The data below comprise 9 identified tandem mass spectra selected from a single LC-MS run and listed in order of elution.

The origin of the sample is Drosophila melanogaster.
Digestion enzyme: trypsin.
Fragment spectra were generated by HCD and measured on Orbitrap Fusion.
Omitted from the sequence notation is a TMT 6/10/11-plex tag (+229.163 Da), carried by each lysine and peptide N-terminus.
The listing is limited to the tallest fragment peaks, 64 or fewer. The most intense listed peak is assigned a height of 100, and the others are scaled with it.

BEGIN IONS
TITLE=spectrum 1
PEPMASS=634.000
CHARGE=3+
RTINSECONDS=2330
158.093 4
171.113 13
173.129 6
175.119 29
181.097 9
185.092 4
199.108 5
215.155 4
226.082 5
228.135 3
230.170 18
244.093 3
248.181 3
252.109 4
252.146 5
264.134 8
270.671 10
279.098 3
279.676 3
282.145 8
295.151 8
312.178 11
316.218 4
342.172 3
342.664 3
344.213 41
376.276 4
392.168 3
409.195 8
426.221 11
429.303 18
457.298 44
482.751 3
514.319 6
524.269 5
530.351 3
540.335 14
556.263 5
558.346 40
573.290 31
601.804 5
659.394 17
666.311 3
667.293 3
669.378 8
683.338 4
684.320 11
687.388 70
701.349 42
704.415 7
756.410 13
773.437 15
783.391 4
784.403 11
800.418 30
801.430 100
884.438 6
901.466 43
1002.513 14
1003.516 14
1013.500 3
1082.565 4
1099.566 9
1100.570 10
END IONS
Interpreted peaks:
175.119	y1+ +R
312.178	y2+ +H
426.221	y3+ +N
573.290	y4+ +F
701.349	y5+ +Q
800.418	y6+ +V
901.466	y7+ +T
1002.513	y8+ +T
1099.566	y9+ +P
344.213	b1+ +N
457.298	b2+ +I
558.346	b3+ +T
687.388	b4+ +E
801.430	b5+ +N
158.093	y1-NH3+
295.151	y2-NH3+
409.195	y3-NH3+
556.263	y4-NH3+
684.320	y5-NH3+
342.664	y5-NH3++
783.391	y6-NH3+
884.438	y7-NH3+
540.335	b3-H2O+
669.378	b4-H2O+
784.403	b5-NH3+
1082.565	b8-H2O+
316.218	a1+
429.303	a2+
530.351	a3+
659.394	a4+
773.437	a5+
171.113	int(PT-CO)
181.097	int(PT-H2O)
199.108	int(PT)
226.082	int(EN-H2O)
228.135	int(VQ)
244.093	int(EN)
252.109	int(NH)
230.170	whole tag
1003.516	y8+ isotope
1100.570	y9+ isotope
Leading candidate: NITENPTTVQFNHR, probability 99%
Calculated mass: 1898.9802 Da | Explained intensity: 86% | Bonds covered: 13 of 13 | Protein: RE54691p (Dmel\CG3803, Q9W1F5) | Position in protein: 294-307 | Observed mass: 1898.978 Da

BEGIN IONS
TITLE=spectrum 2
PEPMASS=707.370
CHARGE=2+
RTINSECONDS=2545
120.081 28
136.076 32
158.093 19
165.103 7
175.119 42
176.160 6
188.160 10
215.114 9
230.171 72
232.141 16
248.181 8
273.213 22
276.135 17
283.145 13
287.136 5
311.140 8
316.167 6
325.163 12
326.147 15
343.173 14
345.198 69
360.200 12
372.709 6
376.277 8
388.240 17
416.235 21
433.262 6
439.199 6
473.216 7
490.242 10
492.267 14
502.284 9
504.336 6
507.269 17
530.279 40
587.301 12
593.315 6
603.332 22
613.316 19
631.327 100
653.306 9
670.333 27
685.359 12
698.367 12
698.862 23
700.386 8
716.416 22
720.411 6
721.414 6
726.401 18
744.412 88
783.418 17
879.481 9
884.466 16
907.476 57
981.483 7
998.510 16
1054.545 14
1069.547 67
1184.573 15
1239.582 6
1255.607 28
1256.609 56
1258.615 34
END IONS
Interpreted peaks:
175.119	y1+ +R
232.141	y2+ +G
360.200	y3+ +Q
507.269	y4+ +F
670.333	y5+ +Y
783.418	y6+ +I
884.466	y7+ +T
998.510	y8+ +N
1069.547	y9+ +A
345.198	b1+ +D
416.235	b2+ +A
530.279	b3+ +N
631.327	b4+ +T
744.412	b5+ +I
907.476	b6+ +Y
1054.545	b7+ +F
158.093	y1-NH3+
215.114	y2-NH3+
343.173	y3-NH3+
490.242	y4-NH3+
653.306	y5-NH3+
981.483	y8-NH3+
613.316	b4-H2O+
726.401	b5-H2O+
388.240	a2+
502.284	a3+
603.332	a4+
716.416	a5+
879.481	a6+
698.367	p-H2O++
698.862	p-NH3++
276.135	int(FQ)
283.145	int(YF-CO)
287.136	int(ANT)
311.140	int(YF)
439.199	int(YFQ)
120.081	imm F
136.076	imm Y
230.171	whole tag
Leading candidate: DANTIYFQGR, probability 99%
Calculated mass: 1412.7251 Da | Explained intensity: 76% | Bonds covered: 9 of 9 | Protein: Serine protease inhibitor 42Dd (Spn42Dd, Q7YTY6) | Position in protein: 359-368 | Observed mass: 1412.725 Da

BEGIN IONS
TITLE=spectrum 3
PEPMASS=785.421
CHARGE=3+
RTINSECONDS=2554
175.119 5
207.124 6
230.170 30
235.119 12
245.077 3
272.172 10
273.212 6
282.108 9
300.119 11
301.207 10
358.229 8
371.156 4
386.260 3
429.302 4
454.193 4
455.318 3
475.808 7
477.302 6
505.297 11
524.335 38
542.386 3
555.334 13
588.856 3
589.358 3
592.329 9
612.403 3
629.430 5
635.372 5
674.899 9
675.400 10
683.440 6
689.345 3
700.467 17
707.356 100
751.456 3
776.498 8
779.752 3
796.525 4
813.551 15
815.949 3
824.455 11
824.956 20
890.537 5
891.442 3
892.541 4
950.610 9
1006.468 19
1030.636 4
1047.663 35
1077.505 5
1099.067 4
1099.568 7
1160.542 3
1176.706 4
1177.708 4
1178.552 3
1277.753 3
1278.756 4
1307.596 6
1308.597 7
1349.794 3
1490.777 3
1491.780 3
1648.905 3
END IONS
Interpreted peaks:
175.119	y1+ +R
272.172	y2+ +P
629.430	y3+ +K
700.467	y4+ +A
813.551	y5+ +L
950.610	y6+ +H
475.808	y6++
1047.663	y7+ +P
524.335	y7++
1176.706	y8+ +E
588.856	y8++
1277.753	y9+ +T
674.899	y10++ +A
824.455	y13++ +PSD
301.207	b1+ +A
358.229	b2+ +G
505.297	b3+ +F
592.329	b4+ +S
707.356	b5+ +D
891.442	b7+ +PS
1006.468	b8+ +D
1077.505	b9+ +A
1178.552	b10+ +T
1307.596	b11+ +E
612.403	y3-NH3+
683.440	y4-NH3+
796.525	y5-NH3+
1030.636	y7-NH3+
815.949	y13-NH3++
689.345	b5-H2O+
1160.542	b10-H2O+
273.212	a1+
477.302	a3+
779.752	p-NH3+++
207.124	int(PH-CO)
235.119	int(PH)
282.108	int(SDP-H2O)
300.119	int(SDP)
371.156	int(PSDA)
429.302	int(AK)
455.318	int(KP)
542.386	int(LAK)
776.498	int(PHLAK)
230.170	whole tag
589.358	y8++ isotope
675.400	y10++ isotope
824.956	y13++ isotope
1177.708	y8+ isotope
1278.756	y9+ isotope
1308.597	b11+ isotope
Leading candidate: AGFSDPSDATEPHLAKPR, probability 99%
Calculated mass: 2353.2432 Da | Explained intensity: 89% | Bonds covered: 16 of 17 | Protein: Bent, isoform F (bt, D1YSG0) | Position in protein: 3181-3198 | Observed mass: 2353.241 Da

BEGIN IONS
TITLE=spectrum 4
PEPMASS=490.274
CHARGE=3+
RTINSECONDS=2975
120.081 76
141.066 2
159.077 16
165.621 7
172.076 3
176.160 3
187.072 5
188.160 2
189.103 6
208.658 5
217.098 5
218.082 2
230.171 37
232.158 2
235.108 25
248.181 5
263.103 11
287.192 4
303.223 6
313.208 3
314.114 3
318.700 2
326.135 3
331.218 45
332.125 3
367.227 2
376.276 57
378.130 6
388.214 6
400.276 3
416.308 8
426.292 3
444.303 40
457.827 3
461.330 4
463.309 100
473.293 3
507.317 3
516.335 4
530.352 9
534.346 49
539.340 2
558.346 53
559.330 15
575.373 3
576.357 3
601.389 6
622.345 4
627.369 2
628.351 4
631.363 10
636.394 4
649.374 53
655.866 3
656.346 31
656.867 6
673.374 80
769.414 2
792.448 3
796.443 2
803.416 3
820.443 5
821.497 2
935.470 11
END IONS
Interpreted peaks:
376.276	y1+ +K
463.309	y2+ +S
232.158	y2++
534.346	y3+ +A
649.374	y4+ +D
796.443	y5+ +F
331.218	b1+ +T
444.303	b2+ +L
558.346	b3+ +N
673.374	b4+ +D
820.443	b5+ +F
935.470	b6+ +D
516.335	y3-H2O+
631.363	y4-H2O+
426.292	b2-H2O+
656.346	b4-NH3+
803.416	b5-NH3+
303.223	a1+
416.308	a2+
530.352	a3+
792.448	a5+
141.066	int(AS-H2O)
159.077	int(AS)
187.072	int(DA)
235.108	int(DF-CO)
263.103	int(DF)
378.130	int(DFD)
120.081	imm F
230.171	whole tag
Leading candidate: TLNDFDASK, probability 99%
Calculated mass: 1467.7975 Da | Explained intensity: 85% | Bonds covered: 8 of 8 | Observed mass: 1467.800 Da

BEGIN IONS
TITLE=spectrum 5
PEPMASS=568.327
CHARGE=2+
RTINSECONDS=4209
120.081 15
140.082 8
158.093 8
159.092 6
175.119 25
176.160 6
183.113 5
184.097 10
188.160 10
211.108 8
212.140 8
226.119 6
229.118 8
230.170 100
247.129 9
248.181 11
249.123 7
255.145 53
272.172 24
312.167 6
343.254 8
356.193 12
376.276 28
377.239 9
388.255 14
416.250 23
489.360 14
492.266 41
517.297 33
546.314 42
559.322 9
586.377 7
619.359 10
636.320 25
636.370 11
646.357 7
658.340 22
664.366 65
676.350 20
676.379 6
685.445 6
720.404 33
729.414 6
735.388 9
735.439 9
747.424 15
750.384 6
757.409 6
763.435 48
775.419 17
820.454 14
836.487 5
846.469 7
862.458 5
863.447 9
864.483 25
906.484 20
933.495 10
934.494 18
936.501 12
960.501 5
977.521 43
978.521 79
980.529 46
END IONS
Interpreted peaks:
175.119	y1+ +R
272.172	y2+ +P
619.359	y5+ +FVT
720.404	y6+ +T
416.250	b1+ +W
517.297	b2+ +T
664.366	b3+ +F
763.435	b4+ +V
864.483	b5+ +T
158.093	y1-NH3+
255.145	y2-NH3+
356.193	y3-NH3+
646.357	b3-H2O+
846.469	b5-H2O+
388.255	a1+
636.370	a3+
735.439	a4+
836.487	a5+
559.322	p-H2O++
120.081	imm F
159.092	imm W
230.170	whole tag
Leading candidate: WTFVTPR, probability 99%
Calculated mass: 1134.6389 Da | Explained intensity: 45% | Bonds covered: 6 of 6 | Observed mass: 1134.639 Da

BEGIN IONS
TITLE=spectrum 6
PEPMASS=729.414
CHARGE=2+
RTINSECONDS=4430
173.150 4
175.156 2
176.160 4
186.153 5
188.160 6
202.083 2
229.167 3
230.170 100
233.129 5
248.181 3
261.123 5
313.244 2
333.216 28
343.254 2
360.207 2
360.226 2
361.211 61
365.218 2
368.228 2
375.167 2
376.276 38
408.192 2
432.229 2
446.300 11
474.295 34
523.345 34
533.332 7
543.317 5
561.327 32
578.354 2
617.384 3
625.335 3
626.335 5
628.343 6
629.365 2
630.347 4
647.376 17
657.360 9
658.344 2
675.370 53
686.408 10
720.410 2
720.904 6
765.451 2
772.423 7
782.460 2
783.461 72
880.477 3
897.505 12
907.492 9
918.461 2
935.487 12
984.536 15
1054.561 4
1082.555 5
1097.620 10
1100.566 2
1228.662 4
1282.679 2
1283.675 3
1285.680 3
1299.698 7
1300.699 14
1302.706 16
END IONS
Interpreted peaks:
376.276	y1+ +K
523.345	y2+ +F
686.408	y3+ +Y
783.461	y4+ +P
897.505	y5+ +N
984.536	y6+ +S
1097.620	y7+ +L
361.211	b1+ +M
474.295	b2+ +L
561.327	b3+ +S
675.370	b4+ +N
772.423	b5+ +P
935.487	b6+ +Y
1082.555	b7+ +F
765.451	y4-H2O+
880.477	y5-NH3+
543.317	b3-H2O+
657.360	b4-H2O+
658.344	b4-NH3+
918.461	b6-NH3+
333.216	a1+
446.300	a2+
533.332	a3+
647.376	a4+
907.492	a6+
1054.561	a7+
720.410	p-H2O++
720.904	p-NH3++
202.083	int(SN)
233.129	int(PY-CO)
261.123	int(PY)
375.167	int(NPY)
408.192	int(PYF)
230.170	whole tag
Leading candidate: MLSNPYFK, probability 99%
Calculated mass: 1456.8154 Da | Explained intensity: 84% | Bonds covered: 7 of 7 | Protein: Uncharacterized protein (Dmel\CG15386, Q9VQ88) | Position in protein: 1-8 | Observed mass: 1456.813 Da

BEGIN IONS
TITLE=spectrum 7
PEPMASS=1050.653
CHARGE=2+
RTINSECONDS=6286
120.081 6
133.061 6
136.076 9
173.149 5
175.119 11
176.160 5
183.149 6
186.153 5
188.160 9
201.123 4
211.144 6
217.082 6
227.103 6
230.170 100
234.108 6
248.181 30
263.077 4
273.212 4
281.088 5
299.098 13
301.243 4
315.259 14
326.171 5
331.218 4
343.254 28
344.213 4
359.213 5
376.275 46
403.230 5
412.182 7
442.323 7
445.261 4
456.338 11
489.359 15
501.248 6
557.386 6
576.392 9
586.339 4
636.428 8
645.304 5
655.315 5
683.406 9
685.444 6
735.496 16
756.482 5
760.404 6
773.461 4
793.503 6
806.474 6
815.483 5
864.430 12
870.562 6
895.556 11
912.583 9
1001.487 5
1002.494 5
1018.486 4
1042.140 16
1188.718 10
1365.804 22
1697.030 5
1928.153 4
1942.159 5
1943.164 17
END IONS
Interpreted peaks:
376.275	y1+ +K
489.359	y2+ +L
636.428	y3+ +F
735.496	y4+ +V
1188.718	y8+
343.254	b1+ +L
456.338	b2+ +L
557.386	b3+ +T
685.444	b4+ +Q
756.482	b5+ +A
912.583	b6+ +R
1365.804	b10+
683.406	b10++
806.474	b12++ +VF
895.556	b6-NH3+
315.259	a1+
1042.140	p-NH3++
120.081	imm F
230.170	whole tag
Leading candidate: LLTQARPQLDVFLK, probability 99%
Calculated mass: 2099.2872 Da | Explained intensity: 54% | Bonds covered: 10 of 13 | Protein: ATP synthase subunit g (ATPsynG, Q9VKM3) | Position in protein: 15-28 | Observed mass: 2099.291 Da

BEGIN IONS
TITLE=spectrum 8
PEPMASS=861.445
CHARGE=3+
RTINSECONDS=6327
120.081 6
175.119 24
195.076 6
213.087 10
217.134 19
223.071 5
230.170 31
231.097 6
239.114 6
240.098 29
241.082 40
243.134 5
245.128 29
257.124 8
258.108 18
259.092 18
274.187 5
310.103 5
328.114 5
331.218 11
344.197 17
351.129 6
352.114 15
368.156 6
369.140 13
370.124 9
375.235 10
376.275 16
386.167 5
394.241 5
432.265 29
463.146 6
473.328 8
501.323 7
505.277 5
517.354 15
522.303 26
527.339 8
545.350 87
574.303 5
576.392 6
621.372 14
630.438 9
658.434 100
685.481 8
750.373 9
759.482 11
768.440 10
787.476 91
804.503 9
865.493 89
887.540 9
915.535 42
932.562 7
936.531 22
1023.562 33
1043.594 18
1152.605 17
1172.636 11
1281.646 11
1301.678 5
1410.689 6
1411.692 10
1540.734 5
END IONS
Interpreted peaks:
175.119	y1+ +R
274.187	y2+ +V
375.235	y3+ +T
522.303	y4+ +F
621.372	y5+ +V
768.440	y6+ +F
865.493	y7+ +P
936.531	y8+ +A
1023.562	y9+ +S
1152.605	y10+ +E
1281.646	y11+ +E
1410.689	y12+ +E
331.218	b1+ +T
432.265	b2+ +T
545.350	b3+ +L
658.434	b4+ +L
787.476	b5+ +E
915.535	b6+ +Q
1043.594	b7+ +Q
1172.636	b8+ +E
1301.678	b9+ +E
505.277	y4-NH3+
527.339	b3-H2O+
517.354	a3+
630.438	a4+
759.482	a5+
887.540	a6+
217.134	int(PF-CO)
231.097	int(EE-CO)
240.098	int(EQ-H2O)
241.082	int(EE-H2O)
243.134	int(LE)
245.128	int(PF)
257.124	int(QQ)
258.108	int(EQ)
259.092	int(EE)
344.197	int(PFV)
368.156	int(EQQ-H2O)
386.167	int(EQQ)
120.081	imm F
230.170	whole tag
1411.692	y12+ isotope
Leading candidate: TTLLEQQEEEESAPFVFTVR, probability 99%
Calculated mass: 2581.3115 Da | Explained intensity: 85% | Bonds covered: 19 of 19 | Protein: Ankyrin repeat-rich membrane spanning, isoform P (Arms, Q9W2I0) | Position in protein: 1622-1641 | Observed mass: 2581.313 Da

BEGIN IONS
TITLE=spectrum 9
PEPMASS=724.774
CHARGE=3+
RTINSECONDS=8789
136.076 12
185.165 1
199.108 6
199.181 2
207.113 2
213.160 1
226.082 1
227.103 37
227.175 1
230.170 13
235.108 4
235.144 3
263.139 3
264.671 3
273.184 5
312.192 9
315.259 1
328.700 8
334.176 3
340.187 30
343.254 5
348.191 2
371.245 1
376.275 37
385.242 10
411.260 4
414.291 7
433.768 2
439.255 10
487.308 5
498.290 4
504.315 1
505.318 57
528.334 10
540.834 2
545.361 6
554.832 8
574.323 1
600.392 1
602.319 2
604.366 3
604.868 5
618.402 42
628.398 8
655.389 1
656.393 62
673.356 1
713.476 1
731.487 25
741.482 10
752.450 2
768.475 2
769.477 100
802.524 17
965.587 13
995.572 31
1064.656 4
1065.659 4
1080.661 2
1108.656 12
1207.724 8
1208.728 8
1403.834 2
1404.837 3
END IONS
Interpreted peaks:
376.275	y1+ +K
505.318	y2+ +E
618.402	y3+ +L
731.487	y4+ +L
802.524	y5+ +A
965.587	y6+ +Y
1064.656	y7+ +V
1403.834	y10+ +PEI
343.254	b1+ +L
414.291	b2+ +A
528.334	b3+ +N
656.393	b4+ +Q
769.477	b5+ +I
995.572	b7+ +PE
1108.656	b8+ +I
1207.724	b9+ +V
487.308	y2-H2O+
600.392	y3-H2O+
713.476	y4-H2O+
752.450	b5-NH3+
315.259	a1+
628.398	a4+
741.482	a5+
1080.661	a8+
185.165	int(IV-CO)
199.108	int(PE-CO)
199.181	int(LL-CO)
207.113	int(YA-CO)
213.160	int(IV)
227.103	int(PE)
227.175	int(LL)
235.108	int(YA)
235.144	int(VY-CO)
263.139	int(VY)
334.176	int(VYA)
340.187	int(IPE)
348.191	int(YAL)
439.255	int(PEIV)
602.319	int(PEIVY)
673.356	int(PEIVYA)
136.076	imm Y
230.170	whole tag
1065.659	y7+ isotope
1208.728	b9+ isotope
1404.837	y10+ isotope
Leading candidate: LANQIPEIVYALLEK, probability 99%
Calculated mass: 2171.2971 Da | Explained intensity: 89% | Bonds covered: 13 of 14 | Protein: FAM172 family protein homolog CG10038 (CG10038, Q95RN0) | Position in protein: 80-94 | Observed mass: 2171.300 Da